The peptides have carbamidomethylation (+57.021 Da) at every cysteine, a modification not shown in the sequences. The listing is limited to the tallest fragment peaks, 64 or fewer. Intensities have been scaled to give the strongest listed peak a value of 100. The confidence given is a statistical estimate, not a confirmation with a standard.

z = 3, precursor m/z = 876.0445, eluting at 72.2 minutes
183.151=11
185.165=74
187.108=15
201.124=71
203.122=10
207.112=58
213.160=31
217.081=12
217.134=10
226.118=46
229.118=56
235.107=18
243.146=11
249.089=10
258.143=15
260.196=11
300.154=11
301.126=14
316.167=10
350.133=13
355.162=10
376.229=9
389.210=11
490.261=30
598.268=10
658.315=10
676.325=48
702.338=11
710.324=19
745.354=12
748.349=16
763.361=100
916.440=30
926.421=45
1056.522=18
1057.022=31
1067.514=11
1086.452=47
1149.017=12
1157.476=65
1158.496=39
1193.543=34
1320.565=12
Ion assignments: {"y3": 389.210, "y4": 490.261, "y6": 676.325, "y7": 763.361, "y8": 926.421, "y9": 1086.452, "y10": 1157.476, "y11": 1320.565, "b2": 213.160, "b3": 376.229, "b7": 748.349, "y2-NH3": 258.143, "y6-H2O": 658.315, "y7-H2O": 745.354, "a2": 185.165, "int. YA-CO": 207.112, "int. YA": 235.107, "int. TM[+15.9949]": 249.089, "int. YAD": 350.133}
Top candidate: VIYADGEYTM[+15.9949]FYACYSGETNQK, 0.99
Modifications: oxidation on M10
Chemical formula: C116H164N26O40S2
Theoretical neutral mass: 2625.1040 Da
Mass error: +2.9 ppm
Matched intensity: 55%
Bonds covered: 11 of 21
Source protein: Uncharacterized protein (DPMN_145644, A0A9D4J1D9)
Position in protein: 361-382

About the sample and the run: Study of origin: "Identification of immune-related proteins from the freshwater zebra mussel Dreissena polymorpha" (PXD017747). The sample was taken from Dreissena polymorpha. The digesting enzyme was trypsin. Mass spectrometer used: Q Exactive HF.